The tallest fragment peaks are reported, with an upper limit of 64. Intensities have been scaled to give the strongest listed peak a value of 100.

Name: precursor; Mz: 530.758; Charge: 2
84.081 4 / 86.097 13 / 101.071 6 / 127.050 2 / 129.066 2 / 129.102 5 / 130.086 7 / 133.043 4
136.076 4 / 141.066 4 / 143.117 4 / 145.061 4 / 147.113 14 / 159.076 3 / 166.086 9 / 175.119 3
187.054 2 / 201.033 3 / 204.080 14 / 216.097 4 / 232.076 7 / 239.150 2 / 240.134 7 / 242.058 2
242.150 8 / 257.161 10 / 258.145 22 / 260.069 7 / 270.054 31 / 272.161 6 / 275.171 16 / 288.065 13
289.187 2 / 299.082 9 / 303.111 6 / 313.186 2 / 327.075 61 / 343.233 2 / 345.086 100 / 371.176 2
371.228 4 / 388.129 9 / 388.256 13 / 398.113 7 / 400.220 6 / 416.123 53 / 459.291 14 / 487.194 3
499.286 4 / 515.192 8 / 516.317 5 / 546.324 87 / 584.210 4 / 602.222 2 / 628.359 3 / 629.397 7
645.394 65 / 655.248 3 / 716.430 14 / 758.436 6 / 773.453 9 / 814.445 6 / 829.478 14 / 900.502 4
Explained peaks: y1 +K = 147.113 | y2 +Q = 275.171 | y3 +L = 388.256 | y4 +A = 459.291 | y5 +S = 546.324 | y6 +V = 645.394 | y7 +A = 716.430 | y8 +G = 773.453 | b2 +C[Pyro-carbamidomethyl]G = 201.033 | b3 +S = 288.065 | b4 +G = 345.086 | b5 +A = 416.123 | b6 +V = 515.192 | b7 +S = 602.222 | y1-H2O = 129.102 | y1-NH3 = 130.086 | y2-H2O = 257.161 | y2-NH3 = 258.145 | y3-NH3 = 371.228 | b3-H2O = 270.054 | b4-H2O = 327.075 | b5-H2O = 398.113 | b7-H2O = 584.210 | b8-H2O = 655.248 | a3 = 260.069 | a5 = 388.129 | a6 = 487.194 | int. GS-H2O = 127.050 | int. GA = 129.066 | int. SA-H2O = 141.066 | int. GS = 145.061 | int. SA = 159.076 | int. SGA = 216.097 | int. LQ = 242.150 | int. SAL = 272.161 | int. ALQ = 313.186 | int. SALQ = 400.220 | imm(K-NH3) = 84.081 | imm(L/I) = 86.097 | imm(Q) = 101.071
Peptide call: C[Pyro-carbamidomethyl]GSGAVSALQK, medium
Precursor neutral mass: 1059.501 Da

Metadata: Source organism: Sordaria macrospora. Experimental condition: strain: R19027 (wild type); genotype: wild type; genome: PRJNA391581; material: mycelium; time: 7 days; medium: BMM liquid medium; method: trypsin digestion, pH 8. The digestion used trypsin.